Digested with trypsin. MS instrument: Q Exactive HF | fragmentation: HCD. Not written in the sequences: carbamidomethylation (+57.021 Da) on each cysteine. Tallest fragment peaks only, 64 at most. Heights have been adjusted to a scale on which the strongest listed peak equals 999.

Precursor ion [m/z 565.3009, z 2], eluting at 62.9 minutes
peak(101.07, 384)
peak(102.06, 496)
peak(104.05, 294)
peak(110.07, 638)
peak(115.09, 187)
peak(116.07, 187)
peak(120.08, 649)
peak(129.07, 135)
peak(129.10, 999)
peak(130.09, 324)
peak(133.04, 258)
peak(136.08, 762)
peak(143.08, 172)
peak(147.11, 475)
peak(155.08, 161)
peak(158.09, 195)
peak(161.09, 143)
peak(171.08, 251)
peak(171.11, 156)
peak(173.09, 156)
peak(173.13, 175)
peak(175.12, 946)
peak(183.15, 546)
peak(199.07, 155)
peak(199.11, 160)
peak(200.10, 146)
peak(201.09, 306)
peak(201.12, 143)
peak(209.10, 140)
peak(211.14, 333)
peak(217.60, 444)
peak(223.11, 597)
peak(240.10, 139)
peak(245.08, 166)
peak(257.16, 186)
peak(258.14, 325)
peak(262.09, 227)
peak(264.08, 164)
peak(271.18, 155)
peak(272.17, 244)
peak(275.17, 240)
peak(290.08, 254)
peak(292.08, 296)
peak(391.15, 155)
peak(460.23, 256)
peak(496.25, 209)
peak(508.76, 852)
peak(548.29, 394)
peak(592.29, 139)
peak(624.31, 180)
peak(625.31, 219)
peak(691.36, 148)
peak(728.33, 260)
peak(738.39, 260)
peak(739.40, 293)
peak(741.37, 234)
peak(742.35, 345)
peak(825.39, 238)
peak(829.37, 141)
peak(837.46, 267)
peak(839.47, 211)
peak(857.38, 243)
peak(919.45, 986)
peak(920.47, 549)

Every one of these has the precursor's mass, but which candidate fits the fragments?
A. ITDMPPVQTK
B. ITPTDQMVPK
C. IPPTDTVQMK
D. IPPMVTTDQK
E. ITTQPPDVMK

D
How many b and y ions does each candidate match? 2 for A, 2 for B, 6 for C, 8 for D and 2 for E.

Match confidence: 99%
Annotation: y1-H2O 129.10; y8 919.45; y9++ 508.76; a2 183.15; y1 147.11; Imm-Q 101.07; b2 211.14; y2-NH3 258.14; y1-NH3 130.09; Imm-M 104.05; y8++ 460.23; y2 275.17; y2-H2O 257.16; y6 691.36; y5 592.29